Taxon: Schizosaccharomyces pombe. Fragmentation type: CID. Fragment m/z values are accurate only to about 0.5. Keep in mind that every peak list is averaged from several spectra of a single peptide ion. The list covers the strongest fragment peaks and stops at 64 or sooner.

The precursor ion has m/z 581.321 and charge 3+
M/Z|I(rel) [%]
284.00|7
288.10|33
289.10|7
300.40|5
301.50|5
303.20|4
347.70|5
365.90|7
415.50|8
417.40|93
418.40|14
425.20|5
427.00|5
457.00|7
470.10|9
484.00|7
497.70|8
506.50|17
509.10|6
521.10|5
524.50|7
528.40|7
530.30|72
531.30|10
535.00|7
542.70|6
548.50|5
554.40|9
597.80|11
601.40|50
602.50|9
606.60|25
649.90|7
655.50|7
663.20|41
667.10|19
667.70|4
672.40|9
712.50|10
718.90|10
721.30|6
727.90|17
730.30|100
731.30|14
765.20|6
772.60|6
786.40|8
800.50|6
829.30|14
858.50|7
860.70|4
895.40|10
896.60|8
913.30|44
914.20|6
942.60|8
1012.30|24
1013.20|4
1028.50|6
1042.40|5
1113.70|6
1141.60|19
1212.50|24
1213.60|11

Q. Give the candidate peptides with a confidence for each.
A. GLIWNTDLVEALELR (0.99)

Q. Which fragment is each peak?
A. 288.10 -> y2 | 417.40 -> y3 | 530.30 -> y4 | 601.40 -> y5 | 730.30 -> y6 | 829.30 -> y7 | 415.50 -> y7++ | 942.60 -> y8 | 786.40 -> y13++ | 284.00 -> b3 | 470.10 -> b4 | 913.30 -> b8 | 1012.30 -> b9 | 506.50 -> b9++ | 1141.60 -> b10 | 1212.50 -> b11 | 606.60 -> b11++ | 663.20 -> b12++ | 727.90 -> b13++ | 895.40 -> b8-H2O | 497.70 -> b9-H2O++ | 597.80 -> b11-H2O++ | 718.90 -> b13-H2O++ | 418.40 -> y3 isotope | 531.30 -> y4 isotope | 602.50 -> y5 isotope | 731.30 -> y6 isotope | 914.20 -> b8 isotope | 1013.20 -> b9 isotope | 1213.60 -> b11 isotope

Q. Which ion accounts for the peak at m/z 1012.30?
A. m/z 1012.30 = b9; the first 9 residues (GLIWNTDLV), charge 1+.

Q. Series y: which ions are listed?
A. y2, y3, y4, y5, y6, y7, y8 and y13.